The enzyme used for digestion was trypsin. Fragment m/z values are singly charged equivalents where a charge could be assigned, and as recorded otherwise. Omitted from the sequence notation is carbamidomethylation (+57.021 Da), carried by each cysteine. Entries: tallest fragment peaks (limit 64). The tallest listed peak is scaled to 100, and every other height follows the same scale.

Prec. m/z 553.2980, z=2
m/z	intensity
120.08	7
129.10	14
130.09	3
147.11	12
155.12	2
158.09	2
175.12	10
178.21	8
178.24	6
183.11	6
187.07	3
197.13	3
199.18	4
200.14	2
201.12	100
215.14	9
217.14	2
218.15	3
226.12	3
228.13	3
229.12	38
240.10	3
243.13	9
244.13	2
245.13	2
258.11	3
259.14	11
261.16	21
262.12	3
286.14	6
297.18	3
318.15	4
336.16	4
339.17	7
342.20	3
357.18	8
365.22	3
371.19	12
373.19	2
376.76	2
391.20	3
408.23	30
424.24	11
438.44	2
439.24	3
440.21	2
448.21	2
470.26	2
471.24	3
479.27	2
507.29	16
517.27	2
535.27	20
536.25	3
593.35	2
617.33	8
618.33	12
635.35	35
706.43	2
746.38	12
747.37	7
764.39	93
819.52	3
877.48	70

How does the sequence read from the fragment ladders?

For precursor m/z 553.2980 and charge 2+: neutral mass 1104.581 Da.

y ladder (C-terminus first), start = water + proton (19.018):
y1 147.11: +128.09 = K
y2 261.16: +114.05 = N
y3 408.23: +147.07 = F
y4 507.29: +99.06 = V
y5 635.35: +128.06 = Q
y6 764.39: +129.04 = E
y7 877.48: +113.09 = L/I
From the end of the y ladder to the whole peptide (MH+): 228.11 = a gap consistent with D + L/I, or E + V, or M + P

b-ion ladder, read starting at the N-terminus, from a single proton (1.007):
b2 229.12: +228.11 = a gap consistent with D + L/I, or E + V, or M + P
b3 342.20: +113.08 = L/I
b4 471.24: +129.04 = E

Result: [228.11 Da]LEQVFNK, incomplete where a mass is shown. Read L as L or I.

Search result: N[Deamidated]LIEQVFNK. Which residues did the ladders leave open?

N[Deamidated]L accounts for the 228.11 gap (calc. 228.111).
The whole peptide comes to 1104.582 Da, against 1104.581 measured.

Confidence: 0.99
Annotated peaks: imm. F (120.08); y(1)-H2O (129.10); y(1)-NH3 (130.09); y(1) (147.11); internal QV-CO (200.14); a(2) (201.12); internal IE-CO (215.14); internal QV (228.13); b(2) (229.12); internal EQ-H2O (240.10); internal IE (243.13); y(2)-NH3 (244.13); internal EQ (258.11); y(2) (261.16); internal FN (262.12); internal EQV-H2O (339.17); b(3) (342.20); internal EQV (357.18); internal IEQ (371.19); y(3)-NH3 (391.20); y(3) (408.23); y(7)^2 (439.24); internal IEQV (470.26); b(4) (471.24); y(4) (507.29); y(5)-NH3 (618.33); y(5) (635.35); y(6)-H2O (746.38); y(6)-NH3 (747.37); y(6) (764.39); y(7) (877.48)